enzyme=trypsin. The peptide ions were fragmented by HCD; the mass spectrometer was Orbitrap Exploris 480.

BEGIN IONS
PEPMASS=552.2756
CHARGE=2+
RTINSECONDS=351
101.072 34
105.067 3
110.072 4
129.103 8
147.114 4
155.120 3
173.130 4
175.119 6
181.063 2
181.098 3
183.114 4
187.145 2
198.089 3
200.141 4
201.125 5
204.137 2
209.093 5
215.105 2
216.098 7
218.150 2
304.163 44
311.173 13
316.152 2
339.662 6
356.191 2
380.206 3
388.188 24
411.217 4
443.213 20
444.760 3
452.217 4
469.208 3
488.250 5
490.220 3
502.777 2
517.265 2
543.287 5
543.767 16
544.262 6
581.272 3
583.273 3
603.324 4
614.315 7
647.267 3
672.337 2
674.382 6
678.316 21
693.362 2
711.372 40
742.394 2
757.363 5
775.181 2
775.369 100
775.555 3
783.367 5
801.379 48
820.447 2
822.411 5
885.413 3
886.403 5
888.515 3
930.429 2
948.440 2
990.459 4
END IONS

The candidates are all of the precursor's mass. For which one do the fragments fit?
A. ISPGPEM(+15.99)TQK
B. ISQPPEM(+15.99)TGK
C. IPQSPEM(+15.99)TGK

ISQPPEM(+15.99)TGK, candidate B. Number of matched b and y ions: 4 for A, 9 for B and 6 for C.

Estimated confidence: 99%
Peaks accounted for:
  147.114 y1
  204.137 y2
  452.217 y4
  678.316 y6
  339.662 y6^2
  775.369 y7
  388.188 y7^2
  990.459 y9
  201.125 b2
  129.103 y1-18
  517.265 y5-64
  614.315 y6-64
  711.372 y7-64
  757.363 y7-18
  356.191 y7-64^2
  885.413 y8-18
  886.403 y8-17
  443.213 y8-18^2
  183.114 b2-18
  311.173 b3-18
  173.130 a2
  543.767 parent-17^2
  198.089 int(SQ-18)
  216.098 int(SQ)
  101.072 immonium Q